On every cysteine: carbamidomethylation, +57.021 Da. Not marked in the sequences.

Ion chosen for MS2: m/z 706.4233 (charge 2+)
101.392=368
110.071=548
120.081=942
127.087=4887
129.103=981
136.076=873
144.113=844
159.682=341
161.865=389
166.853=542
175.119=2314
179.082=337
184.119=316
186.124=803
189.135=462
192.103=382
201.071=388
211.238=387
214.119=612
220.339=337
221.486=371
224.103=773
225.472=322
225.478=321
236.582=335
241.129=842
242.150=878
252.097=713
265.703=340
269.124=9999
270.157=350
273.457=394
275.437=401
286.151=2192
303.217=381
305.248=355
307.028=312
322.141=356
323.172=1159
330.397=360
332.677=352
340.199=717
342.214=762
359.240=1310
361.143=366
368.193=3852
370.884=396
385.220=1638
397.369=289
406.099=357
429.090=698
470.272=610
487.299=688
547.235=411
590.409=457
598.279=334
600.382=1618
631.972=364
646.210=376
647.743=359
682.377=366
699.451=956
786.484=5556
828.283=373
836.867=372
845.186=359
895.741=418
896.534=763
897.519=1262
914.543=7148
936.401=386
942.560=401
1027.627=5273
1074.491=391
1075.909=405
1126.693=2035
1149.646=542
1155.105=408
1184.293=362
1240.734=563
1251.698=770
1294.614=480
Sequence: (carb)-KNVIQSVLQAIR
Match confidence: high
Modifications: carbamylation on the N-terminus
Theoretical neutral mass: 1410.8307 Da
Mass error: +1.0 ppm
Intensity explained: 62%
Backbone bonds with an ion: 10 of 11
Protein: Cytoplasmic FMR1-interacting protein 1 (CYFIP1, Q7L576)
Location: 504-515
Measured neutral mass: 1410.832 Da
Residues whose order the peaks leave open: A10-I11
Explained peaks: 269.124: b2-17, 914.543: y8, 786.484: y7, 1027.627: y9, 368.193: b3-17, 175.119: y1, 286.151: b2, 1126.693: y10, 385.220: b3, 600.382: y5, 359.240: y3, 897.519: y8-17, 699.451: y6, 242.150: int. IQ, 144.113: a1, 186.124: int. NV-28, 896.534: y8-18, 342.214: y3-17, 487.299: y4, 214.119: int. NV, 470.272: y4-17, 1240.734: y11

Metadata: The sample comes from Homo sapiens. Experimental condition: clinical group: histologically normal; time: adult; material: platelets; extract: SDS-PAGE gel protein fractionation; method: gel fractionation, LTQ Orbitrap Velos; fraction: 35. Proteins were digested with trypsin. Peptides were fragmented with HCD.